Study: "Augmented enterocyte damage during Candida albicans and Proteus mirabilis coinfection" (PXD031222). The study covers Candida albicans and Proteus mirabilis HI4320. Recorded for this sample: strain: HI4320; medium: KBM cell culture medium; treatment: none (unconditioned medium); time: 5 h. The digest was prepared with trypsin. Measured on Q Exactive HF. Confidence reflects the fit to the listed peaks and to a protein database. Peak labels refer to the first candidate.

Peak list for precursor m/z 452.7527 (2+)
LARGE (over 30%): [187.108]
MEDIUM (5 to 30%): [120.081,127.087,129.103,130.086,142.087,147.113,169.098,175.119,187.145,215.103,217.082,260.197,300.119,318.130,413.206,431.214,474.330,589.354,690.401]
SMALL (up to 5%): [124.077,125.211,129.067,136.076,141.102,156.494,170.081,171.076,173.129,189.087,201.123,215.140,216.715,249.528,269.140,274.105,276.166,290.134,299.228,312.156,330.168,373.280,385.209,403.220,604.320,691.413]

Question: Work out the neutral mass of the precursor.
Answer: Mass (neutral) 903.491 Da, computed as (m/z − 1.00728) × 2.

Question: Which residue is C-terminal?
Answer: Lysine (K)

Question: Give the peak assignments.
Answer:
m/z 147.11: y1+ +K
m/z 260.20: y2+ +L
m/z 373.28: y3+ +L
m/z 474.33: y4+ +T
m/z 589.35: y5+ +D
m/z 690.40: y6+ +T
m/z 215.10: b2+ +DV
m/z 129.10: y1-H2O+
m/z 130.09: y1-NH3+
m/z 187.11: a2+
m/z 173.13: internal VT-CO
m/z 187.15: internal TL-CO
m/z 189.09: internal TD-CO
m/z 201.12: internal VT
m/z 215.14: internal TL
m/z 217.08: internal TD
m/z 300.12: internal TDT-H2O
m/z 312.16: internal DTL-H2O
m/z 318.13: internal TDT
m/z 330.17: internal DTL
m/z 431.21: internal TDTL

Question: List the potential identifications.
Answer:
1. DVTDTLLK (confidence 0.99)

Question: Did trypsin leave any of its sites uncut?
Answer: No site was missed.

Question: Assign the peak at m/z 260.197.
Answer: The peak at m/z 260.197 is the ion y2+, which here means the last 2 residues (LK), charge 1+.

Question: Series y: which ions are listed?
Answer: y1, y2, y3, y4, y5 and y6.

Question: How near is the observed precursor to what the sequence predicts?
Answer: Theoretical m/z = 452.7529, thus error = -0.5 ppm.